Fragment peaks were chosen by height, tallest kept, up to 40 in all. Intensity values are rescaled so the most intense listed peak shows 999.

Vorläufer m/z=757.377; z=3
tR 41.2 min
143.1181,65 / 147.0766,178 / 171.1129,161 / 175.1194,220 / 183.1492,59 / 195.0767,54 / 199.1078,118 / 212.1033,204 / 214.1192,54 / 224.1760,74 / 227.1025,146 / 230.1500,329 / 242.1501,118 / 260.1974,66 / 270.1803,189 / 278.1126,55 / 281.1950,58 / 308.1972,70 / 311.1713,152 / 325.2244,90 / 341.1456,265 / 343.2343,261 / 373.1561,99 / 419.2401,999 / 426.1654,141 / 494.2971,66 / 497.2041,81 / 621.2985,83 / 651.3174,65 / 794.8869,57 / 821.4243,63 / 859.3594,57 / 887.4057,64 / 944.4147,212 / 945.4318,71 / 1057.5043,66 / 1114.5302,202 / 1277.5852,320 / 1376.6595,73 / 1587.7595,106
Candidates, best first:
- TKLPENPNVYGLGEHSDPFR 0.99
Chemical formula: C101H152N28O32
Explained intensity: 72%
Bond coverage: 12 of 19
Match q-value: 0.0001
Taxon: Madurella mycetomatis
Observed mass: 2269.109 Da
Fragment annotation:
mz,ion
175.12,y1 +R
419.24,y3 +PF
621.30,y5 +SD
887.41,y7 +EH
944.41,y8 +G
1057.50,y9 +L
1114.53,y10 +G
1277.59,y11 +Y
1376.66,y12 +V
1587.76,y14 +PN
230.15,b2 +TK
343.23,b3 +L
325.22,b3-H2O
143.12,internal GL-CO
171.11,internal GL
199.11,internal PE-CO
212.10,internal NP
214.12,internal NV
227.10,internal PE
311.17,internal PNV
341.15,internal PEN

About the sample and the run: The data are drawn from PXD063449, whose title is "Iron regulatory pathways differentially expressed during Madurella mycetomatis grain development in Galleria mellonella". The specimen is from Madurella mycetomatis. Proteins were digested with trypsin. Acquisition details: instrument Q Exactive, fragmentation HCD.